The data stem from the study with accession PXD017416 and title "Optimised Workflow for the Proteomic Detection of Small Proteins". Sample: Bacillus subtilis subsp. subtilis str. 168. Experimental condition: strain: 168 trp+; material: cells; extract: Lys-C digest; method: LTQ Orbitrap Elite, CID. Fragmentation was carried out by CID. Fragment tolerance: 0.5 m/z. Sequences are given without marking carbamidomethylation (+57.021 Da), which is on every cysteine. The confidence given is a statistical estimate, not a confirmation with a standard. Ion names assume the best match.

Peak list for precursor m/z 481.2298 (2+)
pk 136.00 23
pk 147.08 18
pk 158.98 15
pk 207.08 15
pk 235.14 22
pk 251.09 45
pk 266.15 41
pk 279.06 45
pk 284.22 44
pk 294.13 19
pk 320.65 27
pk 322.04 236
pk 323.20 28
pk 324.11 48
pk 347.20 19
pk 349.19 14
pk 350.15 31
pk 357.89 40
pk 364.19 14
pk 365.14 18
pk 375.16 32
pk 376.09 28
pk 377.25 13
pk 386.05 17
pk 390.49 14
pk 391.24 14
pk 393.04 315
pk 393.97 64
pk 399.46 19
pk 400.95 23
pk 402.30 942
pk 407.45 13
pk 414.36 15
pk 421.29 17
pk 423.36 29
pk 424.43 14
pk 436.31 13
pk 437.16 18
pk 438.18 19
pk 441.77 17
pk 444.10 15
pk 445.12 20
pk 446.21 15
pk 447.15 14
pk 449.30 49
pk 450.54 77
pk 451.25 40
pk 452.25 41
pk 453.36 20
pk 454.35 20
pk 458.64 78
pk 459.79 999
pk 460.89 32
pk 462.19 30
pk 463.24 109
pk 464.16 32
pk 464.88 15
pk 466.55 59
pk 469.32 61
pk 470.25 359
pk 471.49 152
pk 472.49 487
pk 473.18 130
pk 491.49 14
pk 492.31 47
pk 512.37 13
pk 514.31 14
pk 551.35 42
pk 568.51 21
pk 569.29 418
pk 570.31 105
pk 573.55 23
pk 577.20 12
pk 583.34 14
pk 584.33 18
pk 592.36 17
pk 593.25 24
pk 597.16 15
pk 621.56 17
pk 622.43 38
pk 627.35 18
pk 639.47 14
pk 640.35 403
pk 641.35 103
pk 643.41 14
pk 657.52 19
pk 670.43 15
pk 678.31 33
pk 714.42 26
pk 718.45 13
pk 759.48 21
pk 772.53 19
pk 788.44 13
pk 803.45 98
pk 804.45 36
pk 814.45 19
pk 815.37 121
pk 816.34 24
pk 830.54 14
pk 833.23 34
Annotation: 284.22 [y_2]; 470.25 [y_3]; 569.29 [y_4]; 640.35 [y_5]; 320.65 [y_5^2]; 803.45 [y_6]; 402.30 [y_6^2]; 322.04 [b_2]; 393.04 [b_3]; 492.31 [b_4]; 678.31 [b_5]; 815.37 [b_6]; 266.15 [y_2-H2O]; 452.25 [y_3-H2O]; 551.35 [y_4-H2O]; 375.16 [b_3-H2O]; 472.49 [prec-H2O^2]; 473.18 [prec-NH3^2]; 136.00 [immonium Y]; 393.97 [b_3 isotope]; 570.31 [y_4 isotope]; 641.35 [y_5 isotope]; 804.45 [y_6 isotope]; 816.34 [b_6 isotope]
Proposed sequence: [Carbamyl]-DYAVWHK (likely, 80%)